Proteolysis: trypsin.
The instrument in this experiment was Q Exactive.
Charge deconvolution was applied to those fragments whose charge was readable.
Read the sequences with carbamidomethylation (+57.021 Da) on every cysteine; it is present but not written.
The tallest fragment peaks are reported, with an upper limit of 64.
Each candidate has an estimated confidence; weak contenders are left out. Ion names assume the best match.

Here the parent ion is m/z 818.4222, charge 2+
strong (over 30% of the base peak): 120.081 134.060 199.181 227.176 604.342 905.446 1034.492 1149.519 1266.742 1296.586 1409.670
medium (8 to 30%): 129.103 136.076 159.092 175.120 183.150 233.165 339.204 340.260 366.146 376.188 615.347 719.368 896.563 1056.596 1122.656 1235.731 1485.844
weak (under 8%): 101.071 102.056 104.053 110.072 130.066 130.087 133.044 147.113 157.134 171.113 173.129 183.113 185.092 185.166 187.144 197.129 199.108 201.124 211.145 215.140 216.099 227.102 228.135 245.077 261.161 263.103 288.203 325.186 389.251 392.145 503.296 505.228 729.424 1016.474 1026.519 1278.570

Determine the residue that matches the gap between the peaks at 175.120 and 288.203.
The gap comes to 113.083. The residue that fits is leucine or isoleucine (L/I), residue mass 113.084.

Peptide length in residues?
13 residues long.

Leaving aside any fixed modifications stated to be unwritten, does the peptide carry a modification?
None to report.

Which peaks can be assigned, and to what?
199.181 is a2; 227.176 is b2; 1149.519 is y9; 1296.586 is y10; 1409.670 is y11; 905.446 is y7; 1034.492 is y8; 120.081 is Imm-F; 604.342 is y5; 719.368 is y6; 233.165 is LF-CO internal; 340.260 is b3; 175.120 is y1; 376.188 is LFD internal; 159.092 is Imm-W; 261.161 is LF internal; 1016.474 is y8-H2O; 215.140 is TL internal; 389.251 is y3; 503.296 is y4; 263.103 is FD internal; 288.203 is y2; 102.056 is Imm-E; 505.228 is LFDE internal; 392.145 is FDE internal; 187.144 is TL-CO internal; 216.099 is TN internal; 245.077 is DE internal; 1278.570 is y10-H2O; 197.129 is TL-H2O internal

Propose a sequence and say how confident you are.
IILFDEWDTNTLR
Confidence: 0.99